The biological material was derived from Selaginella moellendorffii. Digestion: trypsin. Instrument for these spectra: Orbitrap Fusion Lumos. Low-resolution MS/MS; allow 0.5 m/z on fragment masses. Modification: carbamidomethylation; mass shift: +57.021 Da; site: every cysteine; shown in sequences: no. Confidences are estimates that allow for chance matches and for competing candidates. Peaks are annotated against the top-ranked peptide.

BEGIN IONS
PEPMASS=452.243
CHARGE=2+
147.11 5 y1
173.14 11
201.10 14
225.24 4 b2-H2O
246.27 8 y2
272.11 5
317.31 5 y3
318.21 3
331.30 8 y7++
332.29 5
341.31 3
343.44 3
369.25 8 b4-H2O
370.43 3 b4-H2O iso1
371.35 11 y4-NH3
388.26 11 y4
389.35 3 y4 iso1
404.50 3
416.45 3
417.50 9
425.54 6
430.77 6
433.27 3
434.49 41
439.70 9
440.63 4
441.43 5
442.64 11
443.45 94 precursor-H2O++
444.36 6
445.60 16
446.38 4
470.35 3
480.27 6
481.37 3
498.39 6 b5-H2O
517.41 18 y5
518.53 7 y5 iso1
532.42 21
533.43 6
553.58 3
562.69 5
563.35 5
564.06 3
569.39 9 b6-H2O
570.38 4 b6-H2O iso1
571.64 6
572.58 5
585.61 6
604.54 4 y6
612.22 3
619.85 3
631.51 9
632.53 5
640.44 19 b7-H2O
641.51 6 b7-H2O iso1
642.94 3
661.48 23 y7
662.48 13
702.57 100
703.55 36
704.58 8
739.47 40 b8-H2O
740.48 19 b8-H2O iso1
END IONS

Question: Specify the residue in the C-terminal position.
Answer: The residue is lysine (K).

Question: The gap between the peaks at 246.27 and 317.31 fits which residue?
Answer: Gap 71.04: alanine (A), residue mass 71.04.

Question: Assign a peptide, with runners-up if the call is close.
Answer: ELGSEAAVK, 99%

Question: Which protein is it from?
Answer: Obg-like ATPase 1 (SELMODRAFT_158442, D8SQ90), residues 350 to 358.

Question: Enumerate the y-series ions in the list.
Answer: y1, y2, y3, y4, y5, y6 and y7.